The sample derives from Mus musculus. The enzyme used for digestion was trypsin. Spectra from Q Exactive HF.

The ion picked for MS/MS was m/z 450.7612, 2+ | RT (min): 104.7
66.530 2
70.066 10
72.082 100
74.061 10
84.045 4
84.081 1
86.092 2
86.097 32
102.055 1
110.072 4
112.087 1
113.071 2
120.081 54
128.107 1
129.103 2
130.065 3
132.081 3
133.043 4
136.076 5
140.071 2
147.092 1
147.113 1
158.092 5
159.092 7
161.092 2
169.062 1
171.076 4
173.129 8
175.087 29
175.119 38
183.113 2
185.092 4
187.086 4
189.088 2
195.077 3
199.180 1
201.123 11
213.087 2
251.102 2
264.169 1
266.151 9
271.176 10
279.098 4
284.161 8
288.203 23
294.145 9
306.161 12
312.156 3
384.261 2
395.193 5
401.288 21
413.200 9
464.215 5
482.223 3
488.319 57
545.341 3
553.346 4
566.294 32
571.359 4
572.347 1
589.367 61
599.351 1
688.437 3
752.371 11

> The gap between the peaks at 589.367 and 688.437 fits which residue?
A residue mass of 99.068, that of valine (V), matches the observed gap of 99.070.

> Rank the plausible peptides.
  [Gln->pyro-Glu]-QTVTSLLR, probability 99%

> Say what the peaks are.
imm V 72.082, imm T 74.061, a1 84.045, imm L/I 86.097, imm R-NH3 112.087, y1-NH3 158.092, TS-CO internal 161.092, TS-H2O internal 171.076, TV-CO internal 173.129, y1 175.119, TV-H2O internal 183.113, a2 185.092, TS internal 189.088, b2-H2O 195.077, TV internal 201.123, b2 213.087, y2-NH3 271.176, a3 284.161, y2 288.203, b3-H2O 294.145, b3 312.156, y3-NH3 384.261, b4-H2O 395.193, y3 401.288, b4 413.200, b5-H2O 482.223, y4 488.319, y5-H2O 571.359, y5 589.367, y6 688.437

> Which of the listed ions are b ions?
b2, b3 and b4.

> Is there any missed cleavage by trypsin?
None present.